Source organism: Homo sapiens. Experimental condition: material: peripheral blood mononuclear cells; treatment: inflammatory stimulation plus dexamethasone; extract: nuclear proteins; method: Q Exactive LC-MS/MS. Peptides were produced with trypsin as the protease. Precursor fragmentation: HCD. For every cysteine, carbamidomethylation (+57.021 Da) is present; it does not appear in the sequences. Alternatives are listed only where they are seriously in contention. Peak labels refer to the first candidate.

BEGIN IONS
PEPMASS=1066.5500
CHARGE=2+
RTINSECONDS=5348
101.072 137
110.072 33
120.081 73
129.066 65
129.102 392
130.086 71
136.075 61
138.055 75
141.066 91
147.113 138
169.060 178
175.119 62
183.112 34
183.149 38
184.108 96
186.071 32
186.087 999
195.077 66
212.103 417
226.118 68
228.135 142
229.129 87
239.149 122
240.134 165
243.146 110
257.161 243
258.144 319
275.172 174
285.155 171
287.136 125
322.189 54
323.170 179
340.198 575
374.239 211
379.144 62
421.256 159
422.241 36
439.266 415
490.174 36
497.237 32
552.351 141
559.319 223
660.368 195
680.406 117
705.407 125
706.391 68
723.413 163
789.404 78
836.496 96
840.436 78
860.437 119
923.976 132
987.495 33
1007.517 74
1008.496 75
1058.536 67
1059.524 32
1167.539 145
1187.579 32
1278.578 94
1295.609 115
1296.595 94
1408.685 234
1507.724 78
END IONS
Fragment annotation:
- 101.072: imm. Q
- 120.081: imm. F
- 129.102: y1-18
- 130.086: y1-17
- 147.113: y1
- 169.060: b2-17
- 184.108: int PN-28
- 186.087: b2
- 212.103: int PN
- 228.135: int QV
- 243.146: int NK
- 257.161: a3
- 258.144: y2-17
- 275.172: y2
- 285.155: b3
- 287.136: int TGQ
- 340.198: int PNK
- 374.239: y3
- 379.144: int CFA
- 439.266: int VPNK
- 552.351: int PNKVI
- 559.319: y5
- 660.368: y6
- 680.406: int PNKVIQ
- 705.407: b7-18
- 706.391: b7-17
- 723.413: b7
- 789.404: y7
- 836.496: b8
- 860.437: y8
- 923.976: y16^2+
- 1007.517: y9
- 1167.539: y10
- 1278.578: y11-17
- 1295.609: y11
- 1408.685: y12
Top hit: ANVPNKVIQCFAETGQVQK picked at isotope +1
Assignment confidence: 0.90
Other candidates: none
Formula: C92H151N27O29S
Theoretical neutral mass: 2130.0892 Da
Protein: Clathrin heavy chain 1 (CLTC, Q00610)
Species: Homo sapiens
Order taken from the database: A1-N2, P4-V7, G15-Q16